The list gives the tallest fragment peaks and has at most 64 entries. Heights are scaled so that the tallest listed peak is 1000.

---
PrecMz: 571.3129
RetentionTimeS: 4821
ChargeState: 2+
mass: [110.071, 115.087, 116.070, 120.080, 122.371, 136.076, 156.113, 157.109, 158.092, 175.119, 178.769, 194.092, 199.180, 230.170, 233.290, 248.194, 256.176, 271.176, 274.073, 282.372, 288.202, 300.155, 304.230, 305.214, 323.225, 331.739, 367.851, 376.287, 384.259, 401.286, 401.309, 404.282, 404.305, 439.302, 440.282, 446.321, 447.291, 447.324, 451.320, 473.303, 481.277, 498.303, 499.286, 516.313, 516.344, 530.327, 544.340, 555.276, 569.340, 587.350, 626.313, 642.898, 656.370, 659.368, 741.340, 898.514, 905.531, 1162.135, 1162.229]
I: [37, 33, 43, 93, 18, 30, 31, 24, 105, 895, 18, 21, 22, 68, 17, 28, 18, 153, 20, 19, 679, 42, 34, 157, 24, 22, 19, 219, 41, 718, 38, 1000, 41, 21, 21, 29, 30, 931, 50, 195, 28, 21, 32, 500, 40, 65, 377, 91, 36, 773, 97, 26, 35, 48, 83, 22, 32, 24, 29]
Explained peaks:
175.119: y1 +R
288.202: y2 +I
401.286: y3 +L
516.313: y4 +D
587.350: y5 +A
404.282: b1 +(tmtpro)-V
555.276: b2 +C(triox)
626.313: b3 +A
741.340: b4 +D
157.109: y1-H2O
158.092: y1-NH3
271.176: y2-NH3
384.259: y3-NH3
498.303: y4-H2O
499.286: y4-NH3
569.340: y5-H2O
376.287: a1
300.155: ADL internal
305.214: tag ion
Interpretation: (tmtpro)-VC(triox)ADLIR
Match probability: 90%
Mods: a TMTpro tag on the N-terminus and trioxidation on C2 | Formula: C41[13C]7H85N11[15N]2O16S | Theoretical neutral mass: 1140.6133 Da | Error: -1.8 ppm | Bonds covered: 6 of 6 | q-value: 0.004 | Protein match: Small ribosomal subunit protein uS10 (RPS20, P60866)

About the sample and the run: Species of origin: Homo sapiens. The proteins had been digested by trypsin. Precursors were fragmented using HCD; instrument: Orbitrap Exploris 480.